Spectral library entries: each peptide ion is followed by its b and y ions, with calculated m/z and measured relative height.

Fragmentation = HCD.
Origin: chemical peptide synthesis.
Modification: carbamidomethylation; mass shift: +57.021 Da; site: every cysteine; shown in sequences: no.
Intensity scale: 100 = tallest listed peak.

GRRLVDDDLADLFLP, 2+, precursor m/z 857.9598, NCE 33
  116.071/8.2 y1
  229.155/5.2 y2
  406.722/8.1 b7++
  464.236/16.1 b8++
  520.778/2.4 b9++
  556.296/4.1 b10++
  613.810/100.0 b11++
  670.352/32.1 b12++
  697.410/9.2 b6
  743.886/66.3 b13++
  800.428/44.7 b14++
  812.437/6.2 b7
  829.449/1.4 y14++
  927.464/4.4 b8
  1226.612/2.7 b11

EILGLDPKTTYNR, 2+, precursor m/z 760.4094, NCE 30
  175.119/12.2 y1
  243.134/33.1 b2
  289.162/1.8 y2
  356.218/6.1 b3
  413.239/23.1 b4
  440.238/25.8 y7++
  452.225/1.9 y3
  497.751/1.9 y8++
  526.324/2.1 b5
  553.273/5.5 y4
  554.293/1.7 y9++
  582.804/17.5 y10++
  639.346/45.4 y11++
  641.350/8.1 b6
  654.321/11.1 y5
  695.888/5.4 y12++
  738.403/1.9 b7
  782.416/1.6 y6
  879.468/100.0 y7
  994.495/26.8 y8
  1107.579/6.7 y9
  1164.601/25.7 y10
  1277.685/10.6 y11

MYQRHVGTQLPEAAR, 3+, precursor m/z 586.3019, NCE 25
  175.119/3.9 y1
  272.148/23.3 y5++
  295.111/2.2 b2
  317.193/6.5 y3
  328.690/1.4 y6++
  358.668/5.3 b5++
  408.203/13.3 b6++
  436.713/9.2 b7++
  446.236/4.6 y4
  487.237/8.2 b8++
  521.288/2.8 y10++
  543.289/100.0 y5
  551.267/50.3 b9++
  579.271/3.8 b4
  607.809/53.9 b10++
  656.373/16.1 y6
  667.868/4.0 y12++
  716.330/16.7 b5
  720.856/1.4 b12++
  731.897/16.9 y13++
  784.431/5.4 y7
  791.893/1.2 b14++
  813.429/11.2 y14++
  815.398/2.9 b6
  885.479/3.9 y8
  942.500/16.0 y9
  973.467/2.6 b8
  1041.569/1.3 y10
  1101.526/2.1 b9
  1214.610/5.4 b10

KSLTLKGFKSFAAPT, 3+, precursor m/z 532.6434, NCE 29
  120.066/0.5 y1
  216.134/2.3 b2
  217.118/100.0 y2
  288.155/4.3 y3
  329.218/1.9 b3
  430.266/2.2 b4
  502.319/1.8 b9++
  543.350/4.5 b5
  545.835/0.8 b10++
  619.369/1.9 b11++
  654.887/11.2 b12++
  671.445/4.1 b6
  690.406/84.9 b13++
  690.898/59.1 y13++
  734.414/3.5 y14++
  875.535/2.6 b8
  925.478/1.3 y9
  1003.630/1.4 b9

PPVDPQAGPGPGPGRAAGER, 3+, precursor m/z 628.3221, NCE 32
  175.119/10.4 y1
  195.113/2.1 b2
  294.181/2.7 b3
  407.220/0.6 y8++
  409.208/31.5 b4
  484.257/1.4 y10++
  503.257/0.9 y5
  512.768/0.7 y11++
  561.294/3.6 y12++
  589.805/7.8 y13++
  625.323/6.9 y14++
  634.320/1.1 b6
  689.353/2.2 y15++
  737.879/100.0 y16++
  762.378/1.5 b8
  795.393/15.9 y17++
  844.927/8.2 y18++
  854.924/6.1 b19++
  893.453/15.5 y19++
  916.452/1.5 b10